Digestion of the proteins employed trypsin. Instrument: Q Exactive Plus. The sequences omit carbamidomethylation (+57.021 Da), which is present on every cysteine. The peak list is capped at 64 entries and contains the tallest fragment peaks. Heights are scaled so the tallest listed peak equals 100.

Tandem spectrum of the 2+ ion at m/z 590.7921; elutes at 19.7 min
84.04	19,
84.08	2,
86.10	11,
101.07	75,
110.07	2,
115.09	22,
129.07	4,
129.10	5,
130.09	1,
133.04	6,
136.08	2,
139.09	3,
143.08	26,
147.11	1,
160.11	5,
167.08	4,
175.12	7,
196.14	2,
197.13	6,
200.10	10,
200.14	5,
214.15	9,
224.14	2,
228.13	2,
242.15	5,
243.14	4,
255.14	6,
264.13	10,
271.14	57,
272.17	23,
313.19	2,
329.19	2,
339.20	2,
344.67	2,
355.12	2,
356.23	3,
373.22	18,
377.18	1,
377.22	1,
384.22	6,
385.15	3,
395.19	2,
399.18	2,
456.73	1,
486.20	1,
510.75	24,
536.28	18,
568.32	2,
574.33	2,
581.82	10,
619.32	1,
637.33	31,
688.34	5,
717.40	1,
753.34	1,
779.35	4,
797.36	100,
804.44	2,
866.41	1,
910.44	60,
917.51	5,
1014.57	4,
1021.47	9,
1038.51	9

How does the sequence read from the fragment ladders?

In neutral form, the 2+ precursor at m/z 590.7921 has a mass of 1179.570 Da.

y ions: C-terminus first, starting mass water plus a proton (19.018):
y1 175.12: +156.10 = R
y2 272.17: +97.05 = P
y3 373.22: +101.05 = T
y4 536.28: +163.06 = Y
y5 637.33: +101.05 = T
y6 797.36: +160.03 = C(+57.02)
y7 910.44: +113.08 = L/I
y8 1038.51: +128.07 = Q
Between the last y ion and the whole peptide (MH+): 142.07 = a gap consistent with A + A

b series, read from the N-terminus, beginning at a proton (1.007):
b2 143.08: +142.07 = a gap consistent with A + A
b3 271.14: +128.06 = Q
b4 384.22: +113.08 = L/I

These singly charged ions give only part of the sequence: {142.07}QLCTYTPR. Each L may be isoleucine.

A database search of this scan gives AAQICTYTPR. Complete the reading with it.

AA weighs 142.074, for the gap of 142.07.
Peptide mass: 1179.571 Da (calculated).

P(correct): 0.99
Assignments: 175.12 y1; 272.17 y2; 373.22 y3; 536.28 y4; 637.33 y5; 797.36 y6; 399.18 y6++; 910.44 y7; 1038.51 y8; 143.08 b2; 271.14 b3; 384.22 b4; 255.14 y2-NH3; 619.32 y5-H2O; 779.35 y6-H2O; 1021.47 y8-NH3; 510.75 y8-H2O++; 115.09 a2; 243.14 a3; 356.23 a4; 200.10 internal AQ; 214.15 internal QI-CO; 242.15 internal QI; 313.19 internal AQI; 84.04 Imm-Q-NH3; 86.10 Imm-L/I; 101.07 Imm-Q; 133.04 Imm-C(cam); 136.08 Imm-Y